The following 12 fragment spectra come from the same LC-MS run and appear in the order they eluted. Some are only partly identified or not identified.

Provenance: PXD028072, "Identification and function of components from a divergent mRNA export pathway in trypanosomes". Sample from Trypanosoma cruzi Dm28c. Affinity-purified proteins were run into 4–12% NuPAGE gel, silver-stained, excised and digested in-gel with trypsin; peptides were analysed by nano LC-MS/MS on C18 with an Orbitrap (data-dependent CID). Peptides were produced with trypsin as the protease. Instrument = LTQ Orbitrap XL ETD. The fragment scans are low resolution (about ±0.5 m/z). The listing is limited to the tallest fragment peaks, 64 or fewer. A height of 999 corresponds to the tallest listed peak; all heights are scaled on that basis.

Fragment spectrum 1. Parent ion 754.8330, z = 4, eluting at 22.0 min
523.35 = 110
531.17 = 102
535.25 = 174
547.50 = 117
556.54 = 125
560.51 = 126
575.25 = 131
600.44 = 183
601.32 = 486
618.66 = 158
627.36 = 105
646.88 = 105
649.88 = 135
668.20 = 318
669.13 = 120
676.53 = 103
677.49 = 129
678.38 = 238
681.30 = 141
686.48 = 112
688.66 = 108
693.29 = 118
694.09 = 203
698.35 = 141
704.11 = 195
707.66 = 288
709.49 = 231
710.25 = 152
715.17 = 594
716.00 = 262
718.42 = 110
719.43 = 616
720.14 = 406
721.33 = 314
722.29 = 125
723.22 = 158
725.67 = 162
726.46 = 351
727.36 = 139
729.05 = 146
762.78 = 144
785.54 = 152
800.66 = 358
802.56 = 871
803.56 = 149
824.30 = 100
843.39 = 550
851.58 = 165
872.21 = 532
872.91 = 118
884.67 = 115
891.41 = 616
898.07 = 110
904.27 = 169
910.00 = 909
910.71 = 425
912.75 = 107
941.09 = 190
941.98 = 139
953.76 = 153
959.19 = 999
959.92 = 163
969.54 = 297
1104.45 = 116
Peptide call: AAFGGSGGRGSSSGGGYSSGSSSYGSGGRQSGSR
Estimated confidence: leaning
Identified fragments:
891.41	y9
802.56	y17^2
912.75	y19^2
941.09	y20^2
969.54	y21^2
959.19	y32^3
707.66	b17^2
910.00	b22^2 or y31^3

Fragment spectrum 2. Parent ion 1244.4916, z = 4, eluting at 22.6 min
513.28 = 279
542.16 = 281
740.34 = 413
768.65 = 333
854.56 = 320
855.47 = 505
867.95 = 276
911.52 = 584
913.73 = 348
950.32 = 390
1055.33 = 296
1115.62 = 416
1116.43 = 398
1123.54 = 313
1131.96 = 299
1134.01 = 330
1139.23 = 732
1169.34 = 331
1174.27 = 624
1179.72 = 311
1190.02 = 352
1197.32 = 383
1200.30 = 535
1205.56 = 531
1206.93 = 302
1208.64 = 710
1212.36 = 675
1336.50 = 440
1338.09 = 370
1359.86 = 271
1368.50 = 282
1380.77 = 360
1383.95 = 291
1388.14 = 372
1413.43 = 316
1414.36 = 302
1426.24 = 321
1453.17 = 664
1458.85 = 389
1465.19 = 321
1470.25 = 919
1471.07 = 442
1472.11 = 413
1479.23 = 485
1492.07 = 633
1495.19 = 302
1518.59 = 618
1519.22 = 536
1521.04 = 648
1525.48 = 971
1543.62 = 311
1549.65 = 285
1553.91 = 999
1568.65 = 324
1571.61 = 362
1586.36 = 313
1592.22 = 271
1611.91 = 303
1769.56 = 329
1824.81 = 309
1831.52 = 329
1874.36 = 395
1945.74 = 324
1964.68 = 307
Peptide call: no reliable match

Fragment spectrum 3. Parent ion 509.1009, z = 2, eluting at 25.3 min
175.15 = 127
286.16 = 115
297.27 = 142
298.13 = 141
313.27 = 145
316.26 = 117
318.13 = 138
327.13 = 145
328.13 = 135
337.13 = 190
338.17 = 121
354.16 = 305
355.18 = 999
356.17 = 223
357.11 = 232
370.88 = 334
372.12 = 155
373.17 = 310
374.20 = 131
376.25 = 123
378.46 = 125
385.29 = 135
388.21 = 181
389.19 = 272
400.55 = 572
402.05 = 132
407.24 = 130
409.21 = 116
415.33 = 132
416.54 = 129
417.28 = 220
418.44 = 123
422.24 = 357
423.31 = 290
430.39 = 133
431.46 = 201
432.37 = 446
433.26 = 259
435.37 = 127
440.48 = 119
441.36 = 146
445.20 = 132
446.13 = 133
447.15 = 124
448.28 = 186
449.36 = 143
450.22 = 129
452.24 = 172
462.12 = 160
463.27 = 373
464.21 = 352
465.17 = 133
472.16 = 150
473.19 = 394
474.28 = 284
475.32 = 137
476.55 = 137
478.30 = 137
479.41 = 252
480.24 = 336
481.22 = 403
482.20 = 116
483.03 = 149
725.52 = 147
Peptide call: unidentified

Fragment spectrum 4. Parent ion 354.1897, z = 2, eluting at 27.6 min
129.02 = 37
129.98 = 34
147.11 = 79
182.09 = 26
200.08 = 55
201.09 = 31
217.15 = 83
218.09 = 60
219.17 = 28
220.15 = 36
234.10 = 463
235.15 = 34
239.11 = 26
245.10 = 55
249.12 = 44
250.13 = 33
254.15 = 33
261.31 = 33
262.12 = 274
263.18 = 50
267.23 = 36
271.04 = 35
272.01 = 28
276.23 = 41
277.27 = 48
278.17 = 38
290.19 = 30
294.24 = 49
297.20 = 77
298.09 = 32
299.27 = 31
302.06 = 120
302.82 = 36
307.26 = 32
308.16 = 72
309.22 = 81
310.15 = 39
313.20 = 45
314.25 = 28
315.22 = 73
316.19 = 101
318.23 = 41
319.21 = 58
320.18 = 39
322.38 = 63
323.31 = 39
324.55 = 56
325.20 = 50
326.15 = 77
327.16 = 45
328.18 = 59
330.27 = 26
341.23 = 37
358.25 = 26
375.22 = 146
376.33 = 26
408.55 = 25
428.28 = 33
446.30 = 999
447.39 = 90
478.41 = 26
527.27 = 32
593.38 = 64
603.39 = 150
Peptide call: no confident match

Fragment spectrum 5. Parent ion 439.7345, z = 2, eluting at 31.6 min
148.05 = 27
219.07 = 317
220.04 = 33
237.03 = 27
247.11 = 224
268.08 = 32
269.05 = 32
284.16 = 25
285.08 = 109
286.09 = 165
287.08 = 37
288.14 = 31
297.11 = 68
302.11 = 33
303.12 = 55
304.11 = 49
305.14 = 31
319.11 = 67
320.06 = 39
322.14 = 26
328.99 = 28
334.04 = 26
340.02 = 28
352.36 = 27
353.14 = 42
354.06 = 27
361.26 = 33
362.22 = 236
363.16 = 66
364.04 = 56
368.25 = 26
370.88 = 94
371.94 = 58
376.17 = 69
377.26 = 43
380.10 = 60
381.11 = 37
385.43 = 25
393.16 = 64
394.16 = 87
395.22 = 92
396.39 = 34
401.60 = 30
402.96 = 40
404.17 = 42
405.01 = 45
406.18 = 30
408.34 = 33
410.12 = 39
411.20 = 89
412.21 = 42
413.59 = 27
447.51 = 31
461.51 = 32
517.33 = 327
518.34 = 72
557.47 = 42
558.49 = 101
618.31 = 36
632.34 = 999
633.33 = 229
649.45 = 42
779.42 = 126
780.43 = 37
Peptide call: VFDPSSVK
Estimated confidence: tentative
Identified fragments:
517.33	y5
632.34	y6
779.42	y7
247.11	b2
362.22	b3
633.33	b6
219.07	a2
363.16	b3 isotope
518.34	y5 isotope
780.43	y7 isotope

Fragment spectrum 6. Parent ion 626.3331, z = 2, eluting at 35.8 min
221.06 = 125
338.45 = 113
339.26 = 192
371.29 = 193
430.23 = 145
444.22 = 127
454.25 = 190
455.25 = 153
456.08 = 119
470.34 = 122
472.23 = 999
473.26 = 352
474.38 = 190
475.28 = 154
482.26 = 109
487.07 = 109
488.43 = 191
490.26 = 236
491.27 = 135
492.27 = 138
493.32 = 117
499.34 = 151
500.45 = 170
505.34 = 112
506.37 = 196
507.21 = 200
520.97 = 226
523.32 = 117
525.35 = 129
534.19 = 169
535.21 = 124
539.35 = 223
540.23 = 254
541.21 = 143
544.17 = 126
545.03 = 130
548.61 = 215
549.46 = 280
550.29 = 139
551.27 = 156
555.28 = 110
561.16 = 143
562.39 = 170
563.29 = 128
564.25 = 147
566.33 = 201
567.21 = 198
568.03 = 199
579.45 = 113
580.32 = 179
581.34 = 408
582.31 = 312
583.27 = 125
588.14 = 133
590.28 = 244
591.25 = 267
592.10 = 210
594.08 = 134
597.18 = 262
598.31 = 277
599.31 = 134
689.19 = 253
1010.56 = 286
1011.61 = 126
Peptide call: not identified

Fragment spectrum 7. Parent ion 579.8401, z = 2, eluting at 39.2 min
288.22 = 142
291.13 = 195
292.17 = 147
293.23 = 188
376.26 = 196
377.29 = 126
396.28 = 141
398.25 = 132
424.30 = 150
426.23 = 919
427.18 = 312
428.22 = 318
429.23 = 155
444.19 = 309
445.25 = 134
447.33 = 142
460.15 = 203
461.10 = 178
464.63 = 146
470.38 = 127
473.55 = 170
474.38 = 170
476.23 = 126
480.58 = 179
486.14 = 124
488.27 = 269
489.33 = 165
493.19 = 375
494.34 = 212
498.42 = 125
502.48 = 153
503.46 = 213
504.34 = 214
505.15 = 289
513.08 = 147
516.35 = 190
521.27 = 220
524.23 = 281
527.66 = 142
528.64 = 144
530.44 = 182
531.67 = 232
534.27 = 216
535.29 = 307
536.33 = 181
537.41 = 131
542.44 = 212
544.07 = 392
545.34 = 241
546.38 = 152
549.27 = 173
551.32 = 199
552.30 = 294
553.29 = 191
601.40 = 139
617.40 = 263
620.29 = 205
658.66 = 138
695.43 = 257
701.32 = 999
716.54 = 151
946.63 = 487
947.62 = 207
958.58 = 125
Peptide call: VITEVIQSAAK
Estimated confidence: leaning
Identified fragments:
376.26	y4
504.34	y5
617.40	y6
716.54	y7
946.63	y9
542.44	b5
947.62	y9 isotope

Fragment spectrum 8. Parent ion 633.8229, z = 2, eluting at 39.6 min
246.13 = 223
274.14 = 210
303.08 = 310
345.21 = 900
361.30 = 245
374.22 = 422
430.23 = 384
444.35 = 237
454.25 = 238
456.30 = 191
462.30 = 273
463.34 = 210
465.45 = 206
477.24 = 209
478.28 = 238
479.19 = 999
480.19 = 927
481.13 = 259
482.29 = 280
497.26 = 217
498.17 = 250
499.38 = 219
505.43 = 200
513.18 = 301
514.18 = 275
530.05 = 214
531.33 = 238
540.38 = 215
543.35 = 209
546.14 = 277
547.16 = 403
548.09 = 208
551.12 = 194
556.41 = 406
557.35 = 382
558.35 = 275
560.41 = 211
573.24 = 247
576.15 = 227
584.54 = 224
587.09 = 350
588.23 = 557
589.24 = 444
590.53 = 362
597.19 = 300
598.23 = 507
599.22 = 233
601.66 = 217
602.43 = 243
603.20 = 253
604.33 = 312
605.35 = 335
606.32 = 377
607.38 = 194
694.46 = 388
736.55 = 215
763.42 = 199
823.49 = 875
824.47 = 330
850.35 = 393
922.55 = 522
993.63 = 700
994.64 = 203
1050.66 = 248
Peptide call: C(+57.02)LAVEYTPVSK
Estimated confidence: fairly confident
Modified residues: carbamidomethylation on C1
Elemental formula: C56H91N13O18S
Mass error: -1.0 ppm
Matched intensity: 26%
From protein: Uncharacterized protein (TCDM_02643, V5BQQ6)
Residues whose order the peaks leave open: C1-L2, P8-K11
Identified fragments:
430.23	y4
531.33	y5
694.46	y6
823.49	y7
922.55	y8
993.63	y9
274.14	b2
345.21	b3
444.35	b4
573.24	b5
246.13	a2
824.47	y7 isotope
994.64	y9 isotope

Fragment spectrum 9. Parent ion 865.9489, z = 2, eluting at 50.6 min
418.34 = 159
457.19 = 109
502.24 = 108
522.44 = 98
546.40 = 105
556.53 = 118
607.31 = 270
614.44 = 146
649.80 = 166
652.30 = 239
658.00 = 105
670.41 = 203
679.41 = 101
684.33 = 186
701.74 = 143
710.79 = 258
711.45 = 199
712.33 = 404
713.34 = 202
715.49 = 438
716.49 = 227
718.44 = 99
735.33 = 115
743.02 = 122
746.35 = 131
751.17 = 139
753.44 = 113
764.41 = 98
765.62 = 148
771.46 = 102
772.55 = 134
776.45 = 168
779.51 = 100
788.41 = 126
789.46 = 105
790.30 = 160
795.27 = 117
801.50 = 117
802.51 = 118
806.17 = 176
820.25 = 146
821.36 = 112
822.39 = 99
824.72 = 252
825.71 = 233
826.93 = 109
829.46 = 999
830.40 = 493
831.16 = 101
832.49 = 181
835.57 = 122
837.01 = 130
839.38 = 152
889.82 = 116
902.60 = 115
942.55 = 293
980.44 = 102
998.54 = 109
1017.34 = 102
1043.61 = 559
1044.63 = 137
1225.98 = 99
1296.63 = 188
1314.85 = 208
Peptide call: DTTVGTLTINPTVEGGR
Estimated confidence: fairly confident
Modified residues: none
Elemental formula: C72H123N21O28
Mass error: -0.8 ppm
Matched intensity: 37%
From protein: Heat shock protein HslVU (TCDM_04384, V5DHX4)
Residues whose order the peaks leave open: D1-V4, G5-L7, P11-V13, E14-R17
Identified fragments:
418.34	y4
715.49	y7
829.46	y8
942.55	y9
1043.61	y10
522.44	y10^2
1314.85	y13
658.00	y13^2
902.60	b9
670.41	b7-H2O
771.46	b8-H2O
998.54	b10-H2O
716.49	y7 isotope
830.40	y8 isotope
1044.63	y10 isotope

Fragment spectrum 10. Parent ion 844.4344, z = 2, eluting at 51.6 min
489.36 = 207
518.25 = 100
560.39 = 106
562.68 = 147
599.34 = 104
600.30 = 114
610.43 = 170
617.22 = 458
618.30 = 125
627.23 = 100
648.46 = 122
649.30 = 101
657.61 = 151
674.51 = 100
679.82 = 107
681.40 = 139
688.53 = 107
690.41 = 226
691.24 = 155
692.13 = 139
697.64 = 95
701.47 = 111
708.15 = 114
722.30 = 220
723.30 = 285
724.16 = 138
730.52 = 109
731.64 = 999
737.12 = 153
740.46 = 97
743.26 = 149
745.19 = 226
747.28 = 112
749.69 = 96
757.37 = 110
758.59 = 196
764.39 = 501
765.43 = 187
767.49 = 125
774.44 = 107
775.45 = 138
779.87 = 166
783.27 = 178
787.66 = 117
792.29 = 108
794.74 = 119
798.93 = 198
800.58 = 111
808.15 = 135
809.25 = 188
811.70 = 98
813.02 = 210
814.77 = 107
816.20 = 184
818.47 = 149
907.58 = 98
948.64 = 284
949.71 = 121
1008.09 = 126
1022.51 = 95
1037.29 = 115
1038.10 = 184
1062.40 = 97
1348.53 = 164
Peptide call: IILGDNNIAFQC(+57.02)GPR
Estimated confidence: fairly confident
Modified residues: carbamidomethylation on C12
Elemental formula: C73H118N22O22S
Mass error: +1.8 ppm
Matched intensity: 34%
From protein: sterol 22-desaturase (TCDM_02065, V5BSB7)
Residues whose order the peaks leave open: G4-N6, I8-A9, C12-R15
Identified fragments:
489.36	y4
617.22	y5
764.39	y6
948.64	y8
1062.40	y9
1348.53	y12
731.64	y13^2
740.46	b7
599.34	y5-H2O
600.30	y5-NH3
907.58	b9-NH3
618.30	y5 isotope
765.43	y6 isotope
949.71	y8 isotope

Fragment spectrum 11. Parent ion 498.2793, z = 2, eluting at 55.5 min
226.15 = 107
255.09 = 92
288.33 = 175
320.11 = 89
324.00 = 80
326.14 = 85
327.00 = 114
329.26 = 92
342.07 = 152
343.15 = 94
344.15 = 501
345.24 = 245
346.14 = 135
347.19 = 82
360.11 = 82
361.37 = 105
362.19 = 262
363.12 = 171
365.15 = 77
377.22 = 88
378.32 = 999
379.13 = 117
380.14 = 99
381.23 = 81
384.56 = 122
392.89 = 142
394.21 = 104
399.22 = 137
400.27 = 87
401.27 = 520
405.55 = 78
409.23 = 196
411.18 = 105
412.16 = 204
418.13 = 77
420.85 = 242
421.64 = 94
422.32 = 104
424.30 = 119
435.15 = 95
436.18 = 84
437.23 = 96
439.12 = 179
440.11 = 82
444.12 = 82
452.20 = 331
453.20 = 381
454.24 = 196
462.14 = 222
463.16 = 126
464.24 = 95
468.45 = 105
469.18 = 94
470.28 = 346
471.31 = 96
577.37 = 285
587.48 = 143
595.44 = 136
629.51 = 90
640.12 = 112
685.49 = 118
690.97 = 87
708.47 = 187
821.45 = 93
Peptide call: (-17.03)-QEPASVLLR
Estimated confidence: leaning
Identified fragments:
288.33	y2
401.27	y3
587.48	y5
378.32	y7^2
409.23	b4
595.44	b6
708.47	b7
821.45	b8
320.11	b3-H2O
577.37	b6-H2O

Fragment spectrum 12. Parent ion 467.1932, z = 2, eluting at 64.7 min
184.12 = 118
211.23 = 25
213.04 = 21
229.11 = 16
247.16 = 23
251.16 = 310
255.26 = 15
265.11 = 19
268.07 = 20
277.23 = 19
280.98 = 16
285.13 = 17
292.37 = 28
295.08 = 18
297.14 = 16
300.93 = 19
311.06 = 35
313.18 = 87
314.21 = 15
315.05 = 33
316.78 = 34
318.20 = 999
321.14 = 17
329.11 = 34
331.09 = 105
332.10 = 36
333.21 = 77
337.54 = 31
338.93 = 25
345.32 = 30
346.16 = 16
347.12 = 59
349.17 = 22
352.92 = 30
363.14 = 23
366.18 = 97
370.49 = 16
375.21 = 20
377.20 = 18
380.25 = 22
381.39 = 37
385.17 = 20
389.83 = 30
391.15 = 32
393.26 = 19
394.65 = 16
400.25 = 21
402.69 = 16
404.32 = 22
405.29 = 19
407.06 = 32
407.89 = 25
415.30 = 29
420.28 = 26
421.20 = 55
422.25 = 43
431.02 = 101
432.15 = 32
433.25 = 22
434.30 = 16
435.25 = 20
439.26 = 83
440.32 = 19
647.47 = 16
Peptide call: none found